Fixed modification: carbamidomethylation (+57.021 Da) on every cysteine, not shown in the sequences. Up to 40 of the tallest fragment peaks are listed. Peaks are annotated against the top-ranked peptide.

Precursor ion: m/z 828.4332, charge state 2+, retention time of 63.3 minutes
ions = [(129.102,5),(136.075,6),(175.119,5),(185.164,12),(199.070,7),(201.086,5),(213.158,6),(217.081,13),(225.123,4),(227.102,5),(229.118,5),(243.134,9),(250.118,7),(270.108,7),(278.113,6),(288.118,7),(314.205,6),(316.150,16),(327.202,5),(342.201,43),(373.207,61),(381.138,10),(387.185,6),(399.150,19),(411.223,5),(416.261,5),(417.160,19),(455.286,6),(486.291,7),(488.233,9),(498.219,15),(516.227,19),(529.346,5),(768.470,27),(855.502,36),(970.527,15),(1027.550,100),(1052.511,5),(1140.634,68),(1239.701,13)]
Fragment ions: 175.119 = y1, 416.261 = y3, 529.346 = y4, 768.470 = y7, 855.502 = y8, 970.527 = y9, 1027.550 = y10, 1140.634 = y11, 1239.701 = y12, 201.086 = b2, 288.118 = b3, 417.160 = b4, 516.227 = b5, 270.108 = b3-H2O, 399.150 = b4-H2O, 498.219 = b5-H2O, 488.233 = a5, 185.164 = int. VI-CO, 199.070 = int. SE-H2O, 213.158 = int. VI, 217.081 = int. SE, 229.118 = int. EV, 316.150 = int. SEV, 342.201 = int. EVI, 387.185 = int. ASEV
Sequence: EASEVIGDSPAALQLR (99%)
Theoretical neutral mass: 1654.8526 Da
Precursor error: -0.5 ppm
Matched intensity: 77%
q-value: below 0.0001
Measured neutral mass: 1654.852 Da

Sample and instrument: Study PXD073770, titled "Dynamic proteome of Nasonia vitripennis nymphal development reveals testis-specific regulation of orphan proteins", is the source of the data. Organism: Nasonia vitripennis. Protein cleavage by trypsin. Instrument = Q Exactive HF.